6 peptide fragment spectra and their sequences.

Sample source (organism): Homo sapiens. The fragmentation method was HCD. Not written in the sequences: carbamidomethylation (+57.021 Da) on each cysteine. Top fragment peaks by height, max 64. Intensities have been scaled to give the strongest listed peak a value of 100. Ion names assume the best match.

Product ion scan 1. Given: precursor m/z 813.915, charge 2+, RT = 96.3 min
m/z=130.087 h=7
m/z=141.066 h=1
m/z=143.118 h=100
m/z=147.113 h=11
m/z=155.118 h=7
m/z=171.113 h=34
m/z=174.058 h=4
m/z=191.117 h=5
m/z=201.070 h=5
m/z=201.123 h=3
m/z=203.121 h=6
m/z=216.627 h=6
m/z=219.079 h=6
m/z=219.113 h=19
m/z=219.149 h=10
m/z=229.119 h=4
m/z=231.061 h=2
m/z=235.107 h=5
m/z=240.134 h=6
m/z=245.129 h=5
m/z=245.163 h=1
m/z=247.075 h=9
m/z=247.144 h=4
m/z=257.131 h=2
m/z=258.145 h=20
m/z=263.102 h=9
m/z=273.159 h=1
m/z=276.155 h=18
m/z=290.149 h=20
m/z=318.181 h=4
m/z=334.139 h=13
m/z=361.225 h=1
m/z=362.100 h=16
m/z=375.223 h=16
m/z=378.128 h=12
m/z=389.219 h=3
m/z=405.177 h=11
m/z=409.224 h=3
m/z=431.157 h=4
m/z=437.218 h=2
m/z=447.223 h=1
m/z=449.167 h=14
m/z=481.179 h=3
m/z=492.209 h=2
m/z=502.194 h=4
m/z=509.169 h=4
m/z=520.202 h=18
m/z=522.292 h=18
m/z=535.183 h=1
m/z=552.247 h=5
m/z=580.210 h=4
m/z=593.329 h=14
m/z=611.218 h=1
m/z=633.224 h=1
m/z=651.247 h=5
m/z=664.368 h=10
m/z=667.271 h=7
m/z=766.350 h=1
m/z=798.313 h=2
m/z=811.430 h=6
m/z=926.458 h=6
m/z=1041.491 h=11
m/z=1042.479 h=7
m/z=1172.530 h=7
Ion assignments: 147.11 -> y1 +K | 276.16 -> y2 +E | 375.22 -> y3 +V | 522.29 -> y4 +F | 593.33 -> y5 +A | 664.37 -> y6 +A | 811.43 -> y7 +F | 926.46 -> y8 +D | 1041.49 -> y9 +D | 1172.53 -> y10 +M | 130.09 -> y1-NH3 | 258.15 -> y2-H2O | 290.15 -> int. FAA | 318.18 -> int. AFV | 334.14 -> int. DFA | 362.10 -> int. MDD | 378.13 -> int. DDF | 389.22 -> int. AAFV | 405.18 -> int. DFAA | 437.22 -> int. FAAF | 447.22 -> int. AFVE | 449.17 -> int. DDFA | 509.17 -> int. MDDF
Best hit: [Carbamyl]-LKAVMDDFAAFVEK (firm)
Backbone bonds with an ion: 10 of 13 | Residues the ladder does not order: L1-V4

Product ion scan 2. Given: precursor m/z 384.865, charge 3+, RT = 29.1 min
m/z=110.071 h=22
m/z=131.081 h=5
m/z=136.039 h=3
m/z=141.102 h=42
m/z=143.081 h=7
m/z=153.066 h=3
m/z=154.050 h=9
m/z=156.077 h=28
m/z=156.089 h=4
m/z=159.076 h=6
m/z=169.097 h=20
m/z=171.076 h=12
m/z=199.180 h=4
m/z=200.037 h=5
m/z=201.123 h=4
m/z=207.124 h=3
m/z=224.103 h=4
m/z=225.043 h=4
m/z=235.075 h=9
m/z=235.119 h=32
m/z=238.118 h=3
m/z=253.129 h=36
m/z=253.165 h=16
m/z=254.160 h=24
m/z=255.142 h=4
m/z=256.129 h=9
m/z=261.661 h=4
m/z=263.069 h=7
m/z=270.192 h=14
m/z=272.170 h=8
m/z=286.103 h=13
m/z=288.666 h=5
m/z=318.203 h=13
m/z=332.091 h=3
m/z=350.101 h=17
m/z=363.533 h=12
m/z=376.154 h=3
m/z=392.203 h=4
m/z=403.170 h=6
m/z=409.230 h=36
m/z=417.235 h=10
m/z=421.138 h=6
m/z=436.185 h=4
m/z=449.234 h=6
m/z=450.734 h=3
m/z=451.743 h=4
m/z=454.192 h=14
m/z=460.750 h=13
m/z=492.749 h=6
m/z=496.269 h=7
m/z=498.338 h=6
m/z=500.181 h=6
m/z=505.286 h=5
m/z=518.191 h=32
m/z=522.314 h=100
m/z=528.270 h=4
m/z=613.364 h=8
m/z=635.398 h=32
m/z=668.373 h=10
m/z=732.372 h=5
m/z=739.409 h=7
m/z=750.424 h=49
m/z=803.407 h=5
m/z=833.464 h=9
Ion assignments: 156.08 -> y1 +H | 253.13 -> y2 +P | 409.23 -> y3 +R | 522.31 -> y4 +L | 261.66 -> y4++ | 635.40 -> y5 +L | 318.20 -> y5++ | 750.42 -> y6 +D | 449.23 -> y7++ +M[Oxidation] | 492.75 -> y8++ +S | 528.27 -> y9++ +A | 169.10 -> b2 +PA | 256.13 -> b3 +S | 518.19 -> b5 +M[Oxidation]D | 450.73 -> b8++ +LLR | 235.12 -> y2-H2O | 392.20 -> y3-NH3 | 505.29 -> y4-NH3 | 833.46 -> y7-CH4SO | 417.24 -> y7-CH4SO++ | 460.75 -> y8-CH4SO++ | 496.27 -> y9-CH4SO++ | 238.12 -> b3-H2O | 454.19 -> b5-CH4SO | 500.18 -> b5-H2O | 141.10 -> a2 | 363.53 -> parent-CH4SO+++ | 131.08 -> int. AS-CO | 159.08 -> int. AS | 235.08 -> int. SM[Oxidation] | 254.16 -> int. RP | 263.07 -> int. M[Oxidation]D | 270.19 -> int. LR | 332.09 -> int. SM[Oxidation]D-H2O | 350.10 -> int. SM[Oxidation]D | 376.15 -> int. M[Oxidation]DL | 421.14 -> int. ASM[Oxidation]D | 110.07 -> imm(H)
Best hit: PASM[Oxidation]DLLRPH (firm)
Backbone bonds with an ion: 9 of 9 | Residues the ladder does not order: none

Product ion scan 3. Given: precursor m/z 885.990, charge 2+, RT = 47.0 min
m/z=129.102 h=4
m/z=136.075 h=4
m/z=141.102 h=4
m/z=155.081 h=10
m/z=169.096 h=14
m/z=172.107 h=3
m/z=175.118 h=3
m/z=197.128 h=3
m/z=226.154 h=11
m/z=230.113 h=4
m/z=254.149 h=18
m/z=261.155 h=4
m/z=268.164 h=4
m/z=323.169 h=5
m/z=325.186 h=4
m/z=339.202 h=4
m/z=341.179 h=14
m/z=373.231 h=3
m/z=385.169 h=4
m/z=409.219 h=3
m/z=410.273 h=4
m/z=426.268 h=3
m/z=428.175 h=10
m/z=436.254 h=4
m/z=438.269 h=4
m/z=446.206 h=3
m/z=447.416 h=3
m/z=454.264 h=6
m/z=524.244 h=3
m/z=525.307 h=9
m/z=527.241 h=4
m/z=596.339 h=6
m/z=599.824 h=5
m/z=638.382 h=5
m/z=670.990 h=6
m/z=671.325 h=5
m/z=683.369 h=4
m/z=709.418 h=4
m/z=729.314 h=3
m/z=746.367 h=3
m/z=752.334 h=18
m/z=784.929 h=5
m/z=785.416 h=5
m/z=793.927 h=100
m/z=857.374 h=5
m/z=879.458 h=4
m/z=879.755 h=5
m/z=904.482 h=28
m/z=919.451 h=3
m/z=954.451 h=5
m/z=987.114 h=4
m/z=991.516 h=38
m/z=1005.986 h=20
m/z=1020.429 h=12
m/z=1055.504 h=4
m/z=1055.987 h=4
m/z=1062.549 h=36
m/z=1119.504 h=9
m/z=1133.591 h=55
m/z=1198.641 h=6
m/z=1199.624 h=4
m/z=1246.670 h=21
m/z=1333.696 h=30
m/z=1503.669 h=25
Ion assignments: 175.12 -> y1 +R | 409.22 -> y3 +YA | 904.48 -> y8 | 991.52 -> y9 +S | 1062.55 -> y10 +A | 1133.59 -> y11 +A | 1246.67 -> y12 +L | 1333.70 -> y13 +S | 793.93 -> y16++ +PGV | 339.20 -> b4 | 438.27 -> b5 +V | 525.31 -> b6 +S | 638.38 -> b7 +L | 709.42 -> b8 +A | 784.93 -> y16-H2O++ | 785.42 -> y16-NH3++ | 410.27 -> a5 | 155.08 -> int. PG | 197.13 -> int. PV | 230.11 -> int. AAS | 254.15 -> int. PGV | 268.16 -> int. LPG | 341.18 -> int. PGVS | 454.26 -> int. PGVSL | 136.08 -> imm(Y)
Best hit: ALPGVSLAASPVVAEYAR (firm)
Backbone bonds with an ion: 10 of 17 | Residues the ladder does not order: A1-L2, P3-G4, P11-E15, Y16-A17

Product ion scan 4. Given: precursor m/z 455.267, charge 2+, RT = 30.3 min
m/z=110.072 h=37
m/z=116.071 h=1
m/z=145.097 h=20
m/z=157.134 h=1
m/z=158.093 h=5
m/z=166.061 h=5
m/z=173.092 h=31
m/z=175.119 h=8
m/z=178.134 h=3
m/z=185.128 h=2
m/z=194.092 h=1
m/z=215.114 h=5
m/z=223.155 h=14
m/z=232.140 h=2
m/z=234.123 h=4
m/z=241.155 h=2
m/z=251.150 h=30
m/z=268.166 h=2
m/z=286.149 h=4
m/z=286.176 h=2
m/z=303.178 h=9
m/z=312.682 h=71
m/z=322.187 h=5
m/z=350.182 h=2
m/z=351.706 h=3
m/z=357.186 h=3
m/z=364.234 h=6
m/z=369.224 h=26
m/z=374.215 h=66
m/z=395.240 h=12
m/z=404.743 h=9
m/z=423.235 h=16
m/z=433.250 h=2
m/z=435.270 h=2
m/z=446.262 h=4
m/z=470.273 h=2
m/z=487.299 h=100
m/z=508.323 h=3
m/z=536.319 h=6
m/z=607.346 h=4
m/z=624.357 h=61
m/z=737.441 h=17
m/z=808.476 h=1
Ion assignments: 175.12 -> y1 +R | 232.14 -> y2 +G | 303.18 -> y3 +A | 374.22 -> y4 +A | 487.30 -> y5 +L | 624.36 -> y6 +H | 312.68 -> y6++ | 737.44 -> y7 +L | 369.22 -> y7++ | 808.48 -> y8 +A | 404.74 -> y8++ | 173.09 -> b2 +TA | 286.18 -> b3 +L | 423.24 -> b4 +H | 536.32 -> b5 +L | 158.09 -> y1-NH3 | 215.11 -> y2-NH3 | 286.15 -> y3-NH3 | 357.19 -> y4-NH3 | 470.27 -> y5-NH3 | 268.17 -> b3-H2O | 145.10 -> a2 | 395.24 -> a4 | 508.32 -> a5 | 446.26 -> parent-H2O++ | 157.13 -> int. AL-CO | 185.13 -> int. AL | 223.16 -> int. LH-CO | 251.15 -> int. LH | 322.19 -> int. ALH | 364.23 -> int. LHL | 435.27 -> int. ALHL | 110.07 -> imm(H)
Best hit: TALHLAAGR (firm)
Backbone bonds with an ion: 8 of 8 | Residues the ladder does not order: none

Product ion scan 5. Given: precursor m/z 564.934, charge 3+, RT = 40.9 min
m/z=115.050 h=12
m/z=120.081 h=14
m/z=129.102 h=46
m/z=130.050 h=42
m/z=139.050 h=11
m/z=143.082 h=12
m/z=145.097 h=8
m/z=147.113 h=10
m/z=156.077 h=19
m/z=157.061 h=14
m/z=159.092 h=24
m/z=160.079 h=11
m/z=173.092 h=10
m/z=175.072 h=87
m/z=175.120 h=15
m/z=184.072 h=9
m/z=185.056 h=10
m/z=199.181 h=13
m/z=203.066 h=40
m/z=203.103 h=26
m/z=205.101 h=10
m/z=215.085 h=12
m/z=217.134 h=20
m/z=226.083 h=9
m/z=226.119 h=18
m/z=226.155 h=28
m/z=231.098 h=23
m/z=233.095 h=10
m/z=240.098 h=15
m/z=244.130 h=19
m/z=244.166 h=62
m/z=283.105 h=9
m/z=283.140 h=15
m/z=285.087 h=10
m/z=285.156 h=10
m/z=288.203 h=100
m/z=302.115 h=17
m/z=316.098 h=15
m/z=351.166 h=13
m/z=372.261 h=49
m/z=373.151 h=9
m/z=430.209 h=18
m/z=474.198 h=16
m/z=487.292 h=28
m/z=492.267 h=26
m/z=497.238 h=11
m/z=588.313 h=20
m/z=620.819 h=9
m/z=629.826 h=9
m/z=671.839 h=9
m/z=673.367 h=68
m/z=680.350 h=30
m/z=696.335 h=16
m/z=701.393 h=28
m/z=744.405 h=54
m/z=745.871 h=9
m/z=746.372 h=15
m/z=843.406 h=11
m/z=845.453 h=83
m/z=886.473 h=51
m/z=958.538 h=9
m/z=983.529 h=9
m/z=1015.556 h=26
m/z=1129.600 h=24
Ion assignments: 147.11 -> y1 +K | 244.17 -> y2 +P | 372.26 -> y3 +K | 487.29 -> y4 +D | 673.37 -> y5 +W | 744.41 -> y6 +A | 845.45 -> y7 +T | 958.54 -> y8 +L | 1015.56 -> y9 +G | 1129.60 -> y10 +N | 629.83 -> y11++ +E | 680.35 -> y12++ +T | 745.87 -> y13++ +M | 203.07 -> b2 +N[Deamidated]S | 129.10 -> y1-H2O | 226.16 -> y2-H2O | 620.82 -> y11-H2O++ | 671.84 -> y12-NH3++ | 185.06 -> b2-H2O | 316.10 -> b3-H2O | 175.07 -> a2 | 145.10 -> int. TA-CO | 173.09 -> int. TA | 203.10 -> int. TE-CO | 205.10 -> int. MT-CO | 215.09 -> int. MT-H2O | 231.10 -> int. TE | 233.10 -> int. MT | 244.13 -> int. DK | 285.16 -> int. NGL | 302.12 -> int. WD | 373.15 -> int. AWD | 430.21 -> int. WDK | 474.20 -> int. TAWD | 159.09 -> imm(W) | 746.37 -> y13++ 13C
Best hit: N[Deamidated]SMTENGLTAWDKPK (firm)
Backbone bonds with an ion: 13 of 14 | Residues the ladder does not order: N1-S2

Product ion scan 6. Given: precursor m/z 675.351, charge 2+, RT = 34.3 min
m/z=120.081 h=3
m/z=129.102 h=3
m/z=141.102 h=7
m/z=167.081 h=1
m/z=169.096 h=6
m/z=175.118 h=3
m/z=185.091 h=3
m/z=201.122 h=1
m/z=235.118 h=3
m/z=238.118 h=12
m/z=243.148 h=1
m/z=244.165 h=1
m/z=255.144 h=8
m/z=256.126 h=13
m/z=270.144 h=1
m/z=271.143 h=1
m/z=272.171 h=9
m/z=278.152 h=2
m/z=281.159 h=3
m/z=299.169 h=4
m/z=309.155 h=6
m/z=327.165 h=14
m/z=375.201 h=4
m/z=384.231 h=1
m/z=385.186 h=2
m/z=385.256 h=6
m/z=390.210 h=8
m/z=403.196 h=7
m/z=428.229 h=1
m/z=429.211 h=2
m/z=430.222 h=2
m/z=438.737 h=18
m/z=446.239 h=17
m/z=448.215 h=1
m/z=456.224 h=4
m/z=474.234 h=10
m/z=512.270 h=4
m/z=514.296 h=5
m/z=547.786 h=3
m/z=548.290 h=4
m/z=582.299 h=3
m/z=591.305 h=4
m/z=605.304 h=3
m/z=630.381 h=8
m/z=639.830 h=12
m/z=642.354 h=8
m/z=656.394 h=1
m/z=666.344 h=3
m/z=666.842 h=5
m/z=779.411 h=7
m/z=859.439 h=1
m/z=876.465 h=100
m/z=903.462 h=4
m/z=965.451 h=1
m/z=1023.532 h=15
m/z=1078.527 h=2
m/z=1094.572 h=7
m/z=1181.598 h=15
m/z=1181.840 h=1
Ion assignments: 175.12 -> y1 +R | 272.17 -> y2 +P | 385.26 -> y3 +L | 514.30 -> y4 +E | 642.35 -> y5 +Q | 779.41 -> y6 +H | 390.21 -> y6++ | 876.47 -> y7 +P | 438.74 -> y7++ | 1023.53 -> y8 +F | 512.27 -> y8++ | 1094.57 -> y9 +A | 547.79 -> y9++ | 1181.60 -> y10 +S | 591.31 -> y10++ | 639.83 -> y11++ +P | 169.10 -> b2 +AP | 256.13 -> b3 +S | 327.17 -> b4 +A | 474.23 -> b5 +F | 965.45 -> b9 | 1078.53 -> b10 +L | 255.14 -> y2-NH3 | 859.44 -> y7-NH3 | 430.22 -> y7-NH3++ | 582.30 -> y10-H2O++ | 238.12 -> b3-H2O | 309.16 -> b4-H2O | 456.22 -> b5-H2O | 141.10 -> a2 | 299.17 -> a4 | 446.24 -> a5 | 666.34 -> parent-H2O++ | 167.08 -> int. PS-H2O | 185.09 -> int. PS | 235.12 -> int. PH | 403.20 -> int. PSAF | 605.30 -> int. PHQEL | 120.08 -> imm(F) | 548.29 -> y9++ 13C
Best hit: APSAFPHQELPR (firm)
Backbone bonds with an ion: 11 of 11 | Residues the ladder does not order: none